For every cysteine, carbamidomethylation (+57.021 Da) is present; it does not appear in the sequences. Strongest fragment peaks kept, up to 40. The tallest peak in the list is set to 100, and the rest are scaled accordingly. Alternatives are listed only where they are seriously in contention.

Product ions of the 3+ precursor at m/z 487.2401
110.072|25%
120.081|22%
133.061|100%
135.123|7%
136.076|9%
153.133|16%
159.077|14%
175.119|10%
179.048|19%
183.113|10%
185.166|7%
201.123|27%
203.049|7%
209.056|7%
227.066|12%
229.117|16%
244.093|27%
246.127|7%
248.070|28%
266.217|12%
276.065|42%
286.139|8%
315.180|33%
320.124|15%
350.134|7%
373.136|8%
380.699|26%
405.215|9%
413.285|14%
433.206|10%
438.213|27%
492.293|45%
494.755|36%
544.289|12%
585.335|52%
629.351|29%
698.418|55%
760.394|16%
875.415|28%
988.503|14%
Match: DQEVLDMHGFLR
Estimated confidence: very strong
Elemental formula: C63H98N18O20S | Monoisotopic mass: 1458.6925 Da | Error: +4.1 ppm | From protein: Protein PML (PML, P29590) | Neutral mass: 1458.698 Da | Residues whose order the peaks leave open: D1-Q2, G9-L11
Ion assignments: 110.072 imm H | 120.081 imm F | 175.119 y1 | 201.123 internal-EV-CO | 227.066 b2-NH3 | 229.117 internal-EV | 244.093 b2 | 315.180 y5^2 | 373.136 b3 | 380.699 y6^2 | 438.213 y7^2 | 492.293 y4 | 494.755 y8^2 | 544.289 y9^2 | 629.351 y5 | 760.394 y6 | 875.415 y7 | 988.503 y8

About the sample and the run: Source organism: Homo sapiens. Sample details: strain: HCA2-hTert; material: primary fibroblasts; genotype: ATG7 knockout; treatment: heavy SILAC labeling (13C6 Arg, 13C6 Lys); time: 6 days of labeling; medium: SILAC MEM with 15% dialyzed FBS; setting: confluent quiescent culture. Peptide fragmentation: HCD.